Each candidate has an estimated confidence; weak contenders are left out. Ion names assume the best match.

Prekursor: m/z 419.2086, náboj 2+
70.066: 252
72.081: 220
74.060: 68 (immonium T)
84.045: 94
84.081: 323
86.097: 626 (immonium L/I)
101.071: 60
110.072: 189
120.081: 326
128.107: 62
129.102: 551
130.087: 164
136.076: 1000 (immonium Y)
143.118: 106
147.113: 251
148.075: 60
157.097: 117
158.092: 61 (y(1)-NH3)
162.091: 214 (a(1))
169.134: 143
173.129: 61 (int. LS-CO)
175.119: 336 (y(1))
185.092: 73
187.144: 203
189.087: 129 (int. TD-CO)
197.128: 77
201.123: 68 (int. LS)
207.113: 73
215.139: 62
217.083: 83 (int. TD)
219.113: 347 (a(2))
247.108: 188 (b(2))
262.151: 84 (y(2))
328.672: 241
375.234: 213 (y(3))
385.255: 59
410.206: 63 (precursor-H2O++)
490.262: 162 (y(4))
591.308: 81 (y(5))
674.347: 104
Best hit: (+26.02)-YGTDLSR
Confidence in the match: weak, 50%
Measured neutral mass: 836.403 Da

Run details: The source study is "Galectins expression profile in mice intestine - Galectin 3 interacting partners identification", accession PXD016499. Organism(s): Mus musculus. Recorded for this sample: strain: C57BL/6; material: jejunum enterocytes. Proteolysis: trypsin. Fragmented by HCD.